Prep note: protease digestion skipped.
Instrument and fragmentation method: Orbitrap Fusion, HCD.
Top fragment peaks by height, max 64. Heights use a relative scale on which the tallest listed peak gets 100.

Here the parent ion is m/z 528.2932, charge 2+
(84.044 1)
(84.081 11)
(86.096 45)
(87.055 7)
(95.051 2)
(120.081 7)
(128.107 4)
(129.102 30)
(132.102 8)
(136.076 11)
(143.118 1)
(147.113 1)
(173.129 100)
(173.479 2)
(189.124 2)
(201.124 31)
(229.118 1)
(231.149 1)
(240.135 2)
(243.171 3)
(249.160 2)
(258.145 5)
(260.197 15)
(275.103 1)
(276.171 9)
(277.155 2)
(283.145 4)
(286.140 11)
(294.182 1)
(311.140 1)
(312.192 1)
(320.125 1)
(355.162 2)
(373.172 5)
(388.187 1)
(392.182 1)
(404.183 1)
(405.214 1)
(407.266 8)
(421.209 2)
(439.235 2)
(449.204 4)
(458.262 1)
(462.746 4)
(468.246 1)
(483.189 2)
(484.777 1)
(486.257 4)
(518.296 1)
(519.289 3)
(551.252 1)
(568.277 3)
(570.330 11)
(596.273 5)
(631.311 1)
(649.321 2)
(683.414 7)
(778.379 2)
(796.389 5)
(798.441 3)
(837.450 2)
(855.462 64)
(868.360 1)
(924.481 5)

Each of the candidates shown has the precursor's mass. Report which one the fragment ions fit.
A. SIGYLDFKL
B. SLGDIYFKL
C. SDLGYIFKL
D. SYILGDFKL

B - SLGDIYFKL. Count the b and y ions that match: 13 for A, 16 for B, 10 for C and 8 for D.

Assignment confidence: 99%
Peak labels:
- K-NH3 immonium, 84.08
- L/I immonium, 86.10
- F immonium, 120.08
- y1, 132.10
- Y immonium, 136.08
- a2, 173.13
- b2, 201.12
- internal DI, 229.12
- b3-H2O, 240.14
- y2-NH3, 243.17
- b3, 258.15
- y2, 260.20
- internal FK, 276.17
- y4-NH3++, 277.16
- internal YF-CO, 283.15
- internal LGD, 286.14
- internal YF, 311.14
- b4-H2O, 355.16
- b4, 373.17
- internal DIY, 392.18
- y3, 407.27
- internal YFK, 439.24
- internal GDIY, 449.20
- a5, 458.26
- b8++, 462.75
- b5-H2O, 468.25
- y8++, 484.78
- b5, 486.26
- p-H2O++, 519.29
- y4, 570.33
- b6-H2O, 631.31
- b6, 649.32
- y5, 683.41
- b7-H2O, 778.38
- b7, 796.39
- y6, 798.44
- y7-H2O, 837.45
- y7, 855.46
- b8, 924.48